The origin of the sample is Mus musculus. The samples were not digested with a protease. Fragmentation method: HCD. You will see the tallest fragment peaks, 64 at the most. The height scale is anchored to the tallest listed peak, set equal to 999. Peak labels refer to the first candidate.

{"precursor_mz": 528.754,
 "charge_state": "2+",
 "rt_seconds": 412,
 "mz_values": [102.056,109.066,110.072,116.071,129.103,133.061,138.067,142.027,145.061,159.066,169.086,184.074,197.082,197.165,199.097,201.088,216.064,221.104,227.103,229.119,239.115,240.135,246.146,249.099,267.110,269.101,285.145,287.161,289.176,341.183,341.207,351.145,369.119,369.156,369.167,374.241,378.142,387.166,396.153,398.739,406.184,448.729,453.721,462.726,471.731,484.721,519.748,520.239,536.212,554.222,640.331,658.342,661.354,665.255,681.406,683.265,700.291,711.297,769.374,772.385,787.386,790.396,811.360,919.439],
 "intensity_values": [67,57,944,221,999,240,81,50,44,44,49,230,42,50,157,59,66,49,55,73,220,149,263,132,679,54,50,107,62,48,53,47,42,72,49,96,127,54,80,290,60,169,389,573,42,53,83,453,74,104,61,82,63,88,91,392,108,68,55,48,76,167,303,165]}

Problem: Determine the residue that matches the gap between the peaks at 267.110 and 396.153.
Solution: The two peaks differ by 129.043; this matches glutamate (E), residue mass 129.043.

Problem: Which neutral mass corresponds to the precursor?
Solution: (m/z − 1.00728) × 2 = 1055.493 Da.

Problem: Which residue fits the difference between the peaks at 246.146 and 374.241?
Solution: Between the peaks lies a gap of 128.095, matching lysine (K), for which the residue mass is 128.095.

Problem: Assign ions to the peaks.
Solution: 133.061 = y1 +N, 246.146 = y2 +L, 374.241 = y3 +K, 661.354 = y6 +GTE, 790.396 = y7 +E, 919.439 = y8 +E, 267.110 = b2 +HE, 396.153 = b3 +E, 554.222 = b5 +GT, 683.265 = b6 +E, 811.360 = b7 +K, 406.184 = b7++, 462.726 = b8++ +L, 229.119 = y2-NH3, 772.385 = y7-H2O, 249.099 = b2-H2O, 378.142 = b3-H2O, 536.212 = b5-H2O, 665.255 = b6-H2O, 453.721 = b8-H2O++, 239.115 = a2, 519.748 = parent-H2O++, 520.239 = parent-NH3++, 102.056 = Imm-E, 110.072 = Imm-H

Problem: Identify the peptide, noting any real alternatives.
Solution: HEEGTEKLN 99%